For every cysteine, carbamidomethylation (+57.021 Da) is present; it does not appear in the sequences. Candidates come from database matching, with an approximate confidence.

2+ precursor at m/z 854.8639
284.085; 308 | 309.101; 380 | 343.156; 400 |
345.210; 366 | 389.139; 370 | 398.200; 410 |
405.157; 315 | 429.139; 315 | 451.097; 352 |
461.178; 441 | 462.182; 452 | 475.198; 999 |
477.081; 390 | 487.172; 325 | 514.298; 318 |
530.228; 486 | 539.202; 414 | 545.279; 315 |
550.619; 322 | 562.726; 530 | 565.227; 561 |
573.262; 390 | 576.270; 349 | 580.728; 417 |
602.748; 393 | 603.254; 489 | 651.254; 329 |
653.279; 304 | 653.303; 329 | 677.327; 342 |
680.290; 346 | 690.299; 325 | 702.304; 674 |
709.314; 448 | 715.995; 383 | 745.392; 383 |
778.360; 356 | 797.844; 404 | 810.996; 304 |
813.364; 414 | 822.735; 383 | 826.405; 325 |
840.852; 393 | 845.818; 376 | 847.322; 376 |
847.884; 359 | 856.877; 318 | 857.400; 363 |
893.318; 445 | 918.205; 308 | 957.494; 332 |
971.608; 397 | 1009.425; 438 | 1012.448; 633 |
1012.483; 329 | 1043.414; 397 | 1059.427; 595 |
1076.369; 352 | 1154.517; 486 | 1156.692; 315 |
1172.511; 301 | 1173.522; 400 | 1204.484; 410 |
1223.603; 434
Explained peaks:
343.156,b3 +NVE
573.262,b5 +MV
702.304,b6 +E
1059.427,b10
1172.511,b11 +L
1173.522,b11 isotope
Best hit: NVEMVEGDQGLMCIN
Confidence in the match: 60%
Measured neutral mass: 1707.713 Da

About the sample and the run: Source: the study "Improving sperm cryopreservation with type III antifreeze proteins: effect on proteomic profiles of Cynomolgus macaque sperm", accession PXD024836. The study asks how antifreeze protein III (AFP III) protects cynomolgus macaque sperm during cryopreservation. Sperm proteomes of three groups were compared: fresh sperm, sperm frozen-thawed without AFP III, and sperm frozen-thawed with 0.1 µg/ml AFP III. The sample: organism: Macaca fascicularis; material: sperm. Cleaved with trypsin. Instrument for these spectra: timsTOF Pro.